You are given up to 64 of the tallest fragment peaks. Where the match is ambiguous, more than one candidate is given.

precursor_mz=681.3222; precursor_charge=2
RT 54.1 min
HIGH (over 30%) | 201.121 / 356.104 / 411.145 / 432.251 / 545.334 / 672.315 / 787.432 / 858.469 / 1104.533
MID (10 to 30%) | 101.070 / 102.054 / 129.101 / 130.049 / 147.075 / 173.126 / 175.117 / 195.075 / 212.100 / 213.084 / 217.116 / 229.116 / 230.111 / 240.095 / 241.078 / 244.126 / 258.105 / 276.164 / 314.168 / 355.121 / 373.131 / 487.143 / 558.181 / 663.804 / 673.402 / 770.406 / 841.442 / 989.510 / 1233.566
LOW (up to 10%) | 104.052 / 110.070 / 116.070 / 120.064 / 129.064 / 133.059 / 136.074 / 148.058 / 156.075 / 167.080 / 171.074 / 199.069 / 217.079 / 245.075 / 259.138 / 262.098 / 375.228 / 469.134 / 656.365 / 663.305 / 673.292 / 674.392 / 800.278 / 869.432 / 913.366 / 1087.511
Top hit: QEDMANQLGVTR
Confidence: probable
Monoisotopic mass: 1360.6405 Da; Precursor error: -7.8 ppm; Share of listed intensity explained: 70%; Protein: Helix-turn-helix transcriptional regulator (GXM18_25990, A0ABX6JGZ7); Residues: 16-27; Taxon: Blautia producta; Residues the ladder does not order: N6-Q7
Peak assignments: {"precursor-H2O++": 672.32, "y8+": 858.47, "y7+": 787.43, "y10+": 1104.53, "y4+": 432.25, "b3-NH3+": 356.10, "y5+": 545.33, "internal-VT": 201.12, "a2+": 230.11, "y9+": 989.51, "y2+": 276.16, "b3-H2O+": 355.12, "b2-NH3+": 241.08, "b2+": 258.11, "a1+": 101.07, "b4-NH3+": 487.14, "immonium E": 102.05, "b3+": 373.13, "b2-H2O+": 240.10, "y1+": 175.12, "internal-VT-CO": 173.13, "b5-NH3+": 558.18, "y7-NH3+": 770.41, "y8-NH3+": 841.44, "y11+": 1233.57, "y6-NH3+": 656.37, "internal-ED-CO": 217.08, "y3+": 375.23, "internal-ED": 245.08, "b7-NH3+": 800.28, "immonium M": 104.05, "y2-NH3+": 259.14, "b8-NH3+": 913.37, "y10-NH3+": 1087.51}

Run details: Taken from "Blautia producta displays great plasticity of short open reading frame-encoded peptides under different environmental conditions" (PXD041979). Species sampled: Blautia producta ATCC 27340 = DSM 2950. These conditions combined YCFA or BHI medium, different pH values and supplements (yeast extract, short-chain fatty acids or LPS). Full proteomes and low-molecular-weight fractions (after acidic or basic depletion of large proteins) were analysed by bottom-up proteomics, and two conditions were also analysed by top-down proteomics. Sample conditions: strain: DSM 2950; genome: CP039126; material: cells; time: exponential phase; medium: YCFA; extract: low-molecular-weight fraction, basic depletion (ACN/TEAB). Protein cleavage by trypsin. Spectra were acquired by HCD fragmentation.